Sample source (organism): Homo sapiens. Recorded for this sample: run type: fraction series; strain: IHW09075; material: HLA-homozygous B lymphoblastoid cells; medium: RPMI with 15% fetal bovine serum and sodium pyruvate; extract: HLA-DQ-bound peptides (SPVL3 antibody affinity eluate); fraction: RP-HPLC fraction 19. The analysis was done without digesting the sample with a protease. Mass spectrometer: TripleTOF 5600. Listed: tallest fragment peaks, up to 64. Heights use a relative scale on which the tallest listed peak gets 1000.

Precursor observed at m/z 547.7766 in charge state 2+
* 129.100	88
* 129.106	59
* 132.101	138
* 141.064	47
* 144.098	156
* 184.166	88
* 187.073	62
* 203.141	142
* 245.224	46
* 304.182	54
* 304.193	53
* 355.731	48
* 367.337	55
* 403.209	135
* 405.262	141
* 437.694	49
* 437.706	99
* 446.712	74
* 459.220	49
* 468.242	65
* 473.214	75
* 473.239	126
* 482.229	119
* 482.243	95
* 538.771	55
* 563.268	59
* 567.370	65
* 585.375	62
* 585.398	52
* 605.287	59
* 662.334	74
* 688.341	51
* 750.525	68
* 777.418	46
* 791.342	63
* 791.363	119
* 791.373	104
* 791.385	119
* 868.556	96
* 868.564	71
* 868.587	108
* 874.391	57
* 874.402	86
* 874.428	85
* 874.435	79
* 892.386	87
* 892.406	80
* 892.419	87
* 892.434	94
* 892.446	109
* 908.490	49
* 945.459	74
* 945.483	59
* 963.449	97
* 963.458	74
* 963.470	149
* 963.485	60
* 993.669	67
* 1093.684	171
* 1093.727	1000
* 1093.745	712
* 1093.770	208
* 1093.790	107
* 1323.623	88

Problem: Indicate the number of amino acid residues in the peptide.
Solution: A total of 10 residues.

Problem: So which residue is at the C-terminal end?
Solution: Residue: leucine or isoleucine (L/I).

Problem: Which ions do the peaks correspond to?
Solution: 132.101 y1, 187.073 b2, 203.141 y2, 304.182 y3, 437.706 b8-H2O²⁺, 446.712 b8²⁺, 473.214 b9-H2O²⁺, 482.229 b9²⁺, 538.771 parent-H2O²⁺, 563.268 b5, 662.334 b6, 791.363 b7, 874.402 b8-H2O, 892.406 b8, 908.490 y8, 945.459 b9-H2O, 963.449 b9

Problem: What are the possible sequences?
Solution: GETKM(ox)VETAL (0.99)

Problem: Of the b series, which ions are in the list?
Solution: b2, b5, b6, b7, b8 and b9.

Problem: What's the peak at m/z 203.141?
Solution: m/z 203.141 is due to y2, that is, the last 2 residues (AL), charge 1+.